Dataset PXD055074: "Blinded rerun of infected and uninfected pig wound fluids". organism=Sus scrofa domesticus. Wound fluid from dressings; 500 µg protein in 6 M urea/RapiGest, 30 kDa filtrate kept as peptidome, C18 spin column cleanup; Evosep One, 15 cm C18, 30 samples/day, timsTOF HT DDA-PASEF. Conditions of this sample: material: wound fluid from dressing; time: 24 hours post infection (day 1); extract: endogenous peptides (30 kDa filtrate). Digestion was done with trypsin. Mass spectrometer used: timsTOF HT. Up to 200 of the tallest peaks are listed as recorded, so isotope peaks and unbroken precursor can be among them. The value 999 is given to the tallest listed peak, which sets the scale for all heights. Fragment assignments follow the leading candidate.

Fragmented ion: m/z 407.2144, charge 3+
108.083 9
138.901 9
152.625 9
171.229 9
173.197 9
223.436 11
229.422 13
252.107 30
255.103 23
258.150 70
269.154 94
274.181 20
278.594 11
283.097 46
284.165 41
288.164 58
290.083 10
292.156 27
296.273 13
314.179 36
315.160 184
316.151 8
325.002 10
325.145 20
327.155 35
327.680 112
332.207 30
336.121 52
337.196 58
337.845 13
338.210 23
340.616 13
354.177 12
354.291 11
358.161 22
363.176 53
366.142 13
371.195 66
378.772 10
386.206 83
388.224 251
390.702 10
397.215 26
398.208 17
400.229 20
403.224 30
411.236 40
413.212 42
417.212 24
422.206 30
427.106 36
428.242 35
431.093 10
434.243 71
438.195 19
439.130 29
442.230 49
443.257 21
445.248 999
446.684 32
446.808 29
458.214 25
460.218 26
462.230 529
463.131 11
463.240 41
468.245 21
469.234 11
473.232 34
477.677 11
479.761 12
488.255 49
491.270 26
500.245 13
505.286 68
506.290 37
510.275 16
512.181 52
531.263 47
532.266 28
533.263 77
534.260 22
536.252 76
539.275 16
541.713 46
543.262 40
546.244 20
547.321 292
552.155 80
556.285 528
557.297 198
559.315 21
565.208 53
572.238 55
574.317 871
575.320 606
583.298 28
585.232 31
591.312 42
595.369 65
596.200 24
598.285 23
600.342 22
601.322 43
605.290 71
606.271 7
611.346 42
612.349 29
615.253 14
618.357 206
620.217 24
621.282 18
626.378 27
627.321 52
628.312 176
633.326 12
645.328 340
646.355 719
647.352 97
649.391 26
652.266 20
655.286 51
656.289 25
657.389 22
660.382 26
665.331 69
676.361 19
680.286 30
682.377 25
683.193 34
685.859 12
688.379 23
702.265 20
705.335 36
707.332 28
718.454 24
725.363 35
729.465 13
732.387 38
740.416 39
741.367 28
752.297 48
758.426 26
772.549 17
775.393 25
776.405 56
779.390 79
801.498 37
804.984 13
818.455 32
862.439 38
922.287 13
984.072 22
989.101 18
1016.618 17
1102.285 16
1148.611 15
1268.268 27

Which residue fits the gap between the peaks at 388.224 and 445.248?
The gap is 57.024, which matches glycine (G), residue mass 57.021.

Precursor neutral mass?
Result 1218.621 Da; calc: (m/z − 1.00728) × 3.

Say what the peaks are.
445.248 [y5]; 646.355 [b6]; 462.230 [b4]; 556.285 [y6-H2O]; 645.328 [y7]; 388.224 [y4]; 618.357 [a6]; 557.297 [b5-H2O]; 315.160 [b3]; 628.312 [y7-NH3]; 371.195 [y8-NH3(2+)]; 288.164 [b5(2+)]; 627.321 [y7-H2O]; 740.416 [y8-H2O]; 314.179 [y3-NH3]; 758.426 [y8]; 775.393 [b7]; 274.181 [y2]

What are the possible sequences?
KGEFLAEGGGVR
Confidence: 90%

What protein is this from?
Fibrinogen alpha chain (FGA, P14460), residues 6 to 17; the same sequence is also encoded elsewhere (other genes: 15).

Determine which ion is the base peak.
The annotation at m/z 445.248 is y5, which stands for the last 5 residues (GGGVR), charge 1+.